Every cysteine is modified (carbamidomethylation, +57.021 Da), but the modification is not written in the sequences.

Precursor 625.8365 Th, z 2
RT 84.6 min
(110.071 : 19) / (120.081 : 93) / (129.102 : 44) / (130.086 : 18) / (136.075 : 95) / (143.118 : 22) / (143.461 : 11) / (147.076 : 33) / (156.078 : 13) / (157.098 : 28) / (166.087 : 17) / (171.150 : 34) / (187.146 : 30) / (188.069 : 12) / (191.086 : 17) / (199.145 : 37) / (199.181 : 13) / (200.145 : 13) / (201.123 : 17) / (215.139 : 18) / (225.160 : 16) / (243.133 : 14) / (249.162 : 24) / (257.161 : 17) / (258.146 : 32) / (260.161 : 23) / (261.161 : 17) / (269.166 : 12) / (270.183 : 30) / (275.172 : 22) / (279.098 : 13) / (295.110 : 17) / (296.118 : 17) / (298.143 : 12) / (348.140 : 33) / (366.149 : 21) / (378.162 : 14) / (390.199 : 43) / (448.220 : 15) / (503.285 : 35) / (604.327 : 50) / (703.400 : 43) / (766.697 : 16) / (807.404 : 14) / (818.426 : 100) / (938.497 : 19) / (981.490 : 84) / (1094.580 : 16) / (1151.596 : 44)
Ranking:
- VGLYDVTLDQK (99%)
Mods: none; Theoretical neutral mass: 1249.6554 Da; Mass error: +2.4 ppm; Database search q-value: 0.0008; Protein's organism: Danio rerio; Observed mass: 1249.658 Da
Marked peaks:
- a2, 129.102
- y1-NH3, 130.086
- imm(Y), 136.075
- b2, 157.098
- int TL-CO, 187.146
- int VT, 201.123
- int TL, 215.139
- y2-H2O, 257.161
- y2-NH3, 258.146
- b3, 270.183
- y2, 275.172
- int YD, 279.098
- y3, 390.199
- y4, 503.285
- y5, 604.327
- y6, 703.400
- y7, 818.426
- y8, 981.490
- y9, 1094.580
- y10, 1151.596

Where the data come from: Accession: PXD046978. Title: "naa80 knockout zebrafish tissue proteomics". Sample: Danio rerio. Sample conditions: material: gut; genotype: wild type. The peptides result from digestion with trypsin. Recorded with HCD fragmentation (instrument: Orbitrap Exploris 480).